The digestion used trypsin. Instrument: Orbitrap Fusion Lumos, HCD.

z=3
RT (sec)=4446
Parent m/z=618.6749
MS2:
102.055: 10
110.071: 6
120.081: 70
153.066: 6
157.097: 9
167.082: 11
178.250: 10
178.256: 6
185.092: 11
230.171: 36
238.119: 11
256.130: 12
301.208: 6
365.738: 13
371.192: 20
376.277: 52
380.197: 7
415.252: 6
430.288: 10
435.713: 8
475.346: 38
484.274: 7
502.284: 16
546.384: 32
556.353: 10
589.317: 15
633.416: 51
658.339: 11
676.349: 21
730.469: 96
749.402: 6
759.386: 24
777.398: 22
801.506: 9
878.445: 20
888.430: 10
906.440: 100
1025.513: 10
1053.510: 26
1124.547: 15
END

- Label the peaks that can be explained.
  m/z 102.055: imm. E
m/z 120.081: imm. F
m/z 157.097: int. PS-CO
m/z 167.082: int. PS-H2O
m/z 185.092: int. PS
m/z 230.171: whole tag
m/z 238.119: int. APS-H2O
m/z 256.130: int. APS
m/z 301.208: b1
m/z 365.738: y5 2+
m/z 376.277: y1
m/z 415.252: b3
m/z 475.346: y2
m/z 484.274: b4-H2O
m/z 502.284: b4
m/z 546.384: y3
m/z 589.317: b5
m/z 633.416: y4
m/z 658.339: b6-H2O
m/z 676.349: b6
m/z 730.469: y5
m/z 749.402: a7
m/z 759.386: b7-H2O
m/z 777.398: b7
m/z 801.506: y6
m/z 878.445: a8
m/z 888.430: b8-H2O
m/z 906.440: b8
m/z 1025.513: a9
m/z 1053.510: b9
m/z 1124.547: b10

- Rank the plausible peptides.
  [TMT6plex]-AGGSSSTEFAPSAVK[TMT6plex]
Probability correct: 0.99
Alternatives: none

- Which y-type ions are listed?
  y1, y2, y3, y4, y5 and y6.

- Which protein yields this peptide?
  Aspartate-semialdehyde dehydrogenase (asd, B8FQZ0), residues 70 to 84.

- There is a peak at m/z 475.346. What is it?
  The signal at m/z 475.346 is annotated y2: the last 2 residues (VK), charge 1+.